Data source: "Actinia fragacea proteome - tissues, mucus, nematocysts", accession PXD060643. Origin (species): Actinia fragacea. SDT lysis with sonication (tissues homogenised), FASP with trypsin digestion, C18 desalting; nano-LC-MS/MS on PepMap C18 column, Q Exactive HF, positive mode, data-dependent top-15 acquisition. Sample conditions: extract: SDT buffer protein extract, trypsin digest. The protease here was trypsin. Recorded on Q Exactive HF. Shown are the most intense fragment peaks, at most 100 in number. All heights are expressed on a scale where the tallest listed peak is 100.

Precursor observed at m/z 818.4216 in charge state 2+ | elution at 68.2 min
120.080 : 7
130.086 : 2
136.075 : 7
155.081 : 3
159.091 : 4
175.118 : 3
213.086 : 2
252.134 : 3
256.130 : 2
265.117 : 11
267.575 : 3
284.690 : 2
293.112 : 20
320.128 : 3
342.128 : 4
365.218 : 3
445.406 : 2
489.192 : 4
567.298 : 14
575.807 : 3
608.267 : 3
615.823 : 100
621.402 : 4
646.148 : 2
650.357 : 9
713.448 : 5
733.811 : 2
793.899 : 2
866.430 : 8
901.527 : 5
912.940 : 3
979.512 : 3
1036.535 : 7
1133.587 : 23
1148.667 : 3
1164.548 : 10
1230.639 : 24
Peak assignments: 175.118 y1+ +R; 650.357 y5+; 866.430 y7+ +TD; 979.512 y8+ +I; 1036.535 y9+ +G; 1133.587 y10+ +P; 567.298 y10++; 1230.639 y11+ +P; 615.823 y11++; 293.112 b2+ +YE; 265.117 a2+; 155.081 int(PG); 252.134 int(PPG); 365.218 int(IPPG); 120.080 imm. F; 136.075 imm. Y
Top hit: YEIPPGITDSLFQR
P(correct): 99%
Error: -1.1 ppm
Explained intensity: 77%
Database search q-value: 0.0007
Source protein: Counting factor 60-like (LOC116299823, A0A6P8I8L1)
Residues: 270-283
Precursor neutral mass: 1634.829 Da
Peptide ends: one end was not made by the enzyme